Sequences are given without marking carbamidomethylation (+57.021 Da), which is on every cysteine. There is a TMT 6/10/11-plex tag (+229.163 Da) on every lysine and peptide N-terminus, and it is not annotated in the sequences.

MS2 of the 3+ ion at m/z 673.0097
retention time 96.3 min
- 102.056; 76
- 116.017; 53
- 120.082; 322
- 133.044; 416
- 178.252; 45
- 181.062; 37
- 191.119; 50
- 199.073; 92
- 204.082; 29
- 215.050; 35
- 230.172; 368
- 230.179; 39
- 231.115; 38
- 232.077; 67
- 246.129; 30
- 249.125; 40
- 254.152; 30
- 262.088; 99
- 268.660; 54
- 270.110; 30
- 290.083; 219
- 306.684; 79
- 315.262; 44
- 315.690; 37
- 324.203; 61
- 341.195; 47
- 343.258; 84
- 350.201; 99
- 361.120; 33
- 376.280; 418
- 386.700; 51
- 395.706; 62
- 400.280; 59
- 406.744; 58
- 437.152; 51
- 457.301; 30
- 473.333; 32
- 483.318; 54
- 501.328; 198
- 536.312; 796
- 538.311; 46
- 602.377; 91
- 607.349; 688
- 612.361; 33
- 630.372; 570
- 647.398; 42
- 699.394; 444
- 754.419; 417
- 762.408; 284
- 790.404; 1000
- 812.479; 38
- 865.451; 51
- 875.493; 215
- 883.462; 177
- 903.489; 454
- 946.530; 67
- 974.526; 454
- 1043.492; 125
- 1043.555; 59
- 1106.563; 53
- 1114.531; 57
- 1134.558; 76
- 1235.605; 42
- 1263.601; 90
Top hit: LGTECLACEFACK
Assignment confidence: 99%
Molecular formula: C80[13C]8H143N19[15N]2O26S3 | Theoretical neutral mass: 2015.9884 Da | Error: +9.3 ppm | Bonds covered: 12 of 12 | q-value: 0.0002 | Protein: 4Fe-4S ferredoxin-type domain-containing protein (Dhaf_3088, B8G050) | Location: 59-71 | Organism: Desulfitobacterium hafniense | Neutral mass: 2016.007 Da
Peak assignments: 102.06 (E immonium), 120.08 (F immonium), 133.04 (C(cam) immonium), 204.08 (AC-CO internal), 230.17 (tag ion), 232.08 (AC internal), 262.09 (EC-CO internal), 268.66 (y2++), 290.08 (EC internal), 315.26 (a1), 343.26 (b1), 361.12 (ACE internal), 376.28 (y1), 400.28 (b2), 437.15 (CEF internal), 473.33 (a3), 483.32 (b3-H2O), 501.33 (b3), 536.31 (y2), 602.38 (a4), 607.35 (y3), 612.36 (b4-H2O), 630.37 (b4), 754.42 (y4), 762.41 (a5), 790.40 (b5), 865.45 (y5-H2O), 875.49 (a6), 883.46 (y5), 903.49 (b6), 946.53 (a7), 974.53 (b7), 1043.49 (y6), 1106.56 (a8), 1114.53 (y7), 1134.56 (b8), 1235.61 (a9), 1263.60 (b9)

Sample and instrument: The sample was sourced from Desulfitobacterium hafniense DCB-2. Conditions of this sample: strain: DCB-2; material: cells; extract: OFF-Gel peptide fraction; fraction: 02. The proteins underwent trypsin digestion. For these measurements the instrument was Orbitrap Fusion Lumos and fragmentation was done by HCD.